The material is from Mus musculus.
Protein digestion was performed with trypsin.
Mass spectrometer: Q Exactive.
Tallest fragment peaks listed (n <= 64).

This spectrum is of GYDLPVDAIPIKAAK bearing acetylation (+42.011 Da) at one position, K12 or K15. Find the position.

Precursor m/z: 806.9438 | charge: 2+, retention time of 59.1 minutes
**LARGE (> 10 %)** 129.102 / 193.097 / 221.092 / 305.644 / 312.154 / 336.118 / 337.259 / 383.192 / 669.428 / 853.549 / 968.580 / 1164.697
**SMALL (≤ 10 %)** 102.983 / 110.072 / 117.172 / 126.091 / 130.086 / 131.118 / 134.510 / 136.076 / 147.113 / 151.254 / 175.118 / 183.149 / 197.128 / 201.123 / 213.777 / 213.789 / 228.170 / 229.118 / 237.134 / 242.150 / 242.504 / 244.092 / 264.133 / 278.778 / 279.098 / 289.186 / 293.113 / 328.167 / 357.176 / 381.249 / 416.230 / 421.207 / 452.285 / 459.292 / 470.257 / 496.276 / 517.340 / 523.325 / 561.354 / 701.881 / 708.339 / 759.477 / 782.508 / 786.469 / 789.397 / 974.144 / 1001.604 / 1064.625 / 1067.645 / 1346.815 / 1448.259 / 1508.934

On the basis of y(1) at 147.113 and y(3) at 289.186, the site that fits is K12, not K15. The residue carrying it is K12: GYDLPVDAIPIK[Acetyl]AAK.

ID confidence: probable, 90%
Peak labels: {"y(1)": 147.113, "y(3)": 289.186, "y(4)": 459.292, "y(6)": 669.428, "y(7)": 782.508, "y(8)": 853.549, "y(9)": 968.580, "y(10)": 1067.645, "y(11)": 1164.697, "b(2)": 221.092, "b(3)": 336.118, "y(1)-H2O": 129.102, "y(1)-NH3": 130.086, "y(2)-NH3": 201.123, "a(2)": 193.097, "internal PV": 197.128, "internal DL": 229.118, "internal K[Acetyl]A": 242.150, "internal YD": 279.098, "internal PVD": 312.154, "internal PIK[Acetyl]": 381.249, "internal PVDA": 383.192, "internal PIK[Acetyl]A": 452.285, "internal PVDAI": 496.276, "internal PIK[Acetyl]AA": 523.325, "imm K(ac)-NH3": 126.091, "imm Y": 136.076}